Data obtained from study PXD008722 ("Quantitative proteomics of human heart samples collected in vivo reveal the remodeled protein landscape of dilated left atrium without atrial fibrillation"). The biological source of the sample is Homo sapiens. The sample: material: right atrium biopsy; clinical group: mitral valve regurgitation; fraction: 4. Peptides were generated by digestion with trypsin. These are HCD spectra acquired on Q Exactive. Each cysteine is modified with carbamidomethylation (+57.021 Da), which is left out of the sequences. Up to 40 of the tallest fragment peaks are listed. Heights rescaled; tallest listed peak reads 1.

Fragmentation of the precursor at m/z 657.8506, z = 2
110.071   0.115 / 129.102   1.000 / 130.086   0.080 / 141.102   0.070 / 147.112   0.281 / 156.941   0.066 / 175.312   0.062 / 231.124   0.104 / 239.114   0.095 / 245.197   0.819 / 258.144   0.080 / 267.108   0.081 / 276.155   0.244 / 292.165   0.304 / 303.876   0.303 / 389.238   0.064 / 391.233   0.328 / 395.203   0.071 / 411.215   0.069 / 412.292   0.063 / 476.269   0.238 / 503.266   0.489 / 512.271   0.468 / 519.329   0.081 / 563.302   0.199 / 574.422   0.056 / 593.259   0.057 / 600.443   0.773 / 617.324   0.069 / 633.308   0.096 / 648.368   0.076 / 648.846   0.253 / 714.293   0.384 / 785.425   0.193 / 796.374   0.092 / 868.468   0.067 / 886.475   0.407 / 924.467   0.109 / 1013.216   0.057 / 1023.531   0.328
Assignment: YKHTHEKPFK
Confidence: 0.99
Mods: none
Monoisotopic mass: 1313.6881 Da
Precursor mass error: -1.1 ppm
Matched intensity: 58%
Residues the ladder does not order: Y1-K2, P8-F9
Assignments: y1-18 129.102, y8-18^2 503.266, y8^2 512.271, y7 886.475, y8 1023.531, y3 391.233, b2 292.165, y1 147.112, precursor-18^2 648.846, y6 785.425, immonium H 110.071, b7 924.467, int HT 239.114, b6 796.374, int HE 267.108, y4 519.329, int EK 258.144, y1-17 130.086, y5 648.368, int HEK 395.203, b3-18 411.215, y7-18 868.468